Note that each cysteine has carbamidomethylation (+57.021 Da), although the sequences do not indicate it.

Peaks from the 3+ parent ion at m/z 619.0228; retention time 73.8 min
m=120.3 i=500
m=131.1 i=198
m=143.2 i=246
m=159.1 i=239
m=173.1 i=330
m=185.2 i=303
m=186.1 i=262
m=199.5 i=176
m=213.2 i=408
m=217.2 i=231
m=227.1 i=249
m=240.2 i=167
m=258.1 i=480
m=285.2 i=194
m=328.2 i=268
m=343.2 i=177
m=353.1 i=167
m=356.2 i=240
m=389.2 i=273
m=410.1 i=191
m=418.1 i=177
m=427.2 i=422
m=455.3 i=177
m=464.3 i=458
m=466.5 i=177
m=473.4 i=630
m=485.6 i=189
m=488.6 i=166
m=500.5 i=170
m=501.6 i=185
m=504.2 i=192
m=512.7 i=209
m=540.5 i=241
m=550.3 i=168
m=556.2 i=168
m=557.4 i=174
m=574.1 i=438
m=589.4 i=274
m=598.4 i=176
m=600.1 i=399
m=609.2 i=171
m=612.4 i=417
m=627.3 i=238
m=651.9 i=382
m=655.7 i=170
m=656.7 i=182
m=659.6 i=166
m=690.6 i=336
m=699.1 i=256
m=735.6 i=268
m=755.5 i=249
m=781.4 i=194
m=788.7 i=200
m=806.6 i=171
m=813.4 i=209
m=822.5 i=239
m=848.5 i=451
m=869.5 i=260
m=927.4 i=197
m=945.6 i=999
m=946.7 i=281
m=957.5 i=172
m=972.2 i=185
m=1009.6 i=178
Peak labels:
- a2, 131.1
- b2, 159.1
- b3-H2O, 240.2
- b3, 258.1
- b4-H2O, 353.1
- y3, 389.2
- y9(2+), 473.4
- b11(2+), 504.2
- y5, 589.4
- b7, 612.4
- y6, 690.6
- y8, 848.5
- y9, 945.6
- y9 iso1, 946.7
Call: SAVLLAGLNAPGTTTVIEK
Confidence in the match: 99%
Chemical formula: C82H143N21O27 | Calculated mass: 1854.0462 Da | Error: +0.2 ppm | Backbone bonds with an ion: 8 of 18 | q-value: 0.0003 | Protein's organism: Methylorubrum extorquens | Precursor neutral mass: 1854.047 Da

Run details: Organism(s): Methylorubrum extorquens PA1. Experimental condition: strain: PA1; material: bacterial cells. The peptides come from proteins digested with trypsin. The spectra come from Orbitrap Fusion, and fragmentation was by HCD. Fragment masses are of low resolution, good to about 0.5 m/z.